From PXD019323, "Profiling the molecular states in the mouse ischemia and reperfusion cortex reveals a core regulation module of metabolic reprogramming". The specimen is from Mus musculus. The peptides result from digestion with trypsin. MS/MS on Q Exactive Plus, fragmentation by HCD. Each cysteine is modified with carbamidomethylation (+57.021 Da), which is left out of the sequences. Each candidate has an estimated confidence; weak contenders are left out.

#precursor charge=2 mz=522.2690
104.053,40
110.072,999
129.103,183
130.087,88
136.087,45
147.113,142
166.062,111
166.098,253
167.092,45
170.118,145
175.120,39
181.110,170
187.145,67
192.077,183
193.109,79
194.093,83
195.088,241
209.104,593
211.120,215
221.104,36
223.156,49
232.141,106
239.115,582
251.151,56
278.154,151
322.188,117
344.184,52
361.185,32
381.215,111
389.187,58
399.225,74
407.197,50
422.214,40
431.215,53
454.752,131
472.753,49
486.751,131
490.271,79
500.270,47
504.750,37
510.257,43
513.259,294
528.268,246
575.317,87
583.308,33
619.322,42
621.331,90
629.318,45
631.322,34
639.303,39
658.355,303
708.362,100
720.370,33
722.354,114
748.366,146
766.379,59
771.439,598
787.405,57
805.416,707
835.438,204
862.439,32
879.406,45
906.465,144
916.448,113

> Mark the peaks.
175.120 y1 +R, 232.141 y2 +G, 361.185 y3 +E, 575.317 y4 +K[hydroxyisobutyryl], 722.354 y5 +M[Oxidation], 835.438 y6 +L, 486.751 y7²⁺ +H, 209.104 b2 +AH, 322.188 b3 +L, 658.355 y5-CH4SO, 771.439 y6-CH4SO, 454.752 y7-CH4SO²⁺, 181.110 a2, 490.271 precursor-CH4SO²⁺, 104.053 Imm-M, 110.072 Imm-H

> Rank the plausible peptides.
AHLM[Oxidation]K[hydroxyisobutyryl]EGR, 90%

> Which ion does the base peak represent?
The ion at m/z 110.072 is Imm-H, corresponding to the immonium ion of histidine.